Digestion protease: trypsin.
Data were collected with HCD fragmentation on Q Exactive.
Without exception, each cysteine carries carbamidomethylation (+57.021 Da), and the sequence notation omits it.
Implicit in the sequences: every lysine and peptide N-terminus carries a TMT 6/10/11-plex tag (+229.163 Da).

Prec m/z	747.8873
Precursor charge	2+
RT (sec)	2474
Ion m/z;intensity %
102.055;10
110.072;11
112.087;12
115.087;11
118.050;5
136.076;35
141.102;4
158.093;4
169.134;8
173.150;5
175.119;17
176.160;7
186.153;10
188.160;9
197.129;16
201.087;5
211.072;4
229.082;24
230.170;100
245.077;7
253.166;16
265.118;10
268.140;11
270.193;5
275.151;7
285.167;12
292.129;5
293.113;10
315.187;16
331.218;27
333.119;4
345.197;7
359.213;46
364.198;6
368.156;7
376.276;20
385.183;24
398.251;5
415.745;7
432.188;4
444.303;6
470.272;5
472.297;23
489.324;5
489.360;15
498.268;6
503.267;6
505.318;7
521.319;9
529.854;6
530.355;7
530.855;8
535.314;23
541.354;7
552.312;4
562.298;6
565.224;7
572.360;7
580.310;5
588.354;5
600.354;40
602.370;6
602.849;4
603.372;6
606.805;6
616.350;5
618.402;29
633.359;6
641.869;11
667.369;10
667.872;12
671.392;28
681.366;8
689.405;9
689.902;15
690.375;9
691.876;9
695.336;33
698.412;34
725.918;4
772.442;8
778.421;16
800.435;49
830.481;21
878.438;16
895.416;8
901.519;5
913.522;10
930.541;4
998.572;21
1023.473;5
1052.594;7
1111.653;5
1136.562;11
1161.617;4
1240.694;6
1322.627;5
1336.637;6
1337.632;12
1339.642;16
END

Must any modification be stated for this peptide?
No, none to report.

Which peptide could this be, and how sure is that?
ELQAEIRYED
Confidence: 0.99
Runners-up: none in contention

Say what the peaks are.
y5 (695.336), y7 (895.416), y8 (1023.473), y9 (1136.562), b1 (359.213), b2 (472.297), b3 (600.354), b4 (671.392), b5 (800.435), b6 (913.522), b7 2+ (535.314), b9 2+ (681.366), y2-H2O (245.077), y4-NH3 (565.224), b7-NH3 (1052.594), a1 (331.218), a2 (444.303), a3 (572.360), a5 (772.442), AEIR internal (470.272), EIRY internal (562.298), immonium E (102.055), immonium R-NH3 (112.087), immonium Y (136.076), intact tag (230.170)

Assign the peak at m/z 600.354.
Assignment for m/z 600.354: b3, i.e. the first 3 residues (ELQ), charge 1+.

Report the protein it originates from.
Protein C19orf12 homolog (Q8WUR0), residues 132 to 141.

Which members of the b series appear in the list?
b1, b2, b3, b4, b5, b6, b7 and b9.

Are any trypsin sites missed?
1, after R7.